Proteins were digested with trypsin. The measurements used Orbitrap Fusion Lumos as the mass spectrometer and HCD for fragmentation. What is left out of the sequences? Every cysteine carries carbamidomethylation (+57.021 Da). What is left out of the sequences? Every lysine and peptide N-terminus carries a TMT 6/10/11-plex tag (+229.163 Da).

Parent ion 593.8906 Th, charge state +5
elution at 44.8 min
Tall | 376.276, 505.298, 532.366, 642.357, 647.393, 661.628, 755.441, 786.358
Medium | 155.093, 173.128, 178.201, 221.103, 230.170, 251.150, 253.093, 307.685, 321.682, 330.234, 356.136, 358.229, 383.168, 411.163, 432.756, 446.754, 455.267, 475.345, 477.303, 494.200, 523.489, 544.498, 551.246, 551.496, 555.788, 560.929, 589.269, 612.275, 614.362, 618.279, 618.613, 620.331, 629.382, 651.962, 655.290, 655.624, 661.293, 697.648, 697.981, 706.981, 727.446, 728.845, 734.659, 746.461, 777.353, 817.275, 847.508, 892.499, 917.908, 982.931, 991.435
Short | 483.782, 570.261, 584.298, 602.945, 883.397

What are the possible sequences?
1. QFHLHW[Dioxidation]GSSDDHGSEHTVDGVK, probability 0.90

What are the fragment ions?
230.17 → intact tag
251.15 → int(HL)
253.09 → int(DH)
321.68 → b3++
330.23 → a1
356.14 → int(HW[Dioxidation])
358.23 → b1
376.28 → y1
411.16 → int(HGSE)
446.75 → b5++
475.35 → y2
477.30 → a2
483.78 → y7-H2O++
505.30 → b2
532.37 → y3
555.79 → b6++
570.26 → b12+++
584.30 → b7++
589.27 → b13+++
614.36 → a3
618.28 → b14+++
618.61 → b14+++ 13C
620.33 → y10-H2O++
629.38 → y4-H2O
642.36 → b3
647.39 → y4
661.29 → b15+++
661.63 → b15+++ 13C
706.98 → b16+++
727.45 → a4
728.85 → b10++
746.46 → y5
755.44 → b4
777.35 → b11-H2O++
786.36 → b11++
847.51 → y6
883.40 → b13++
892.50 → b5
917.91 → b14-H2O++
982.93 → b15-NH3++
991.44 → b15++

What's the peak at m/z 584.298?
Ion: b7++. m/z: 584.298. Corresponds to the first 7 residues (QFHLHWG), charge 2+.

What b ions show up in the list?
b1, b2, b3, b4, b5, b6, b7, b10, b11, b12, b13, b14, b15 and b16.

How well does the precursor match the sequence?
The theoretical m/z is 593.8904, which gives an error of +0.3 ppm.

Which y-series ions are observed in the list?
y1, y2, y3, y4, y5 and y6.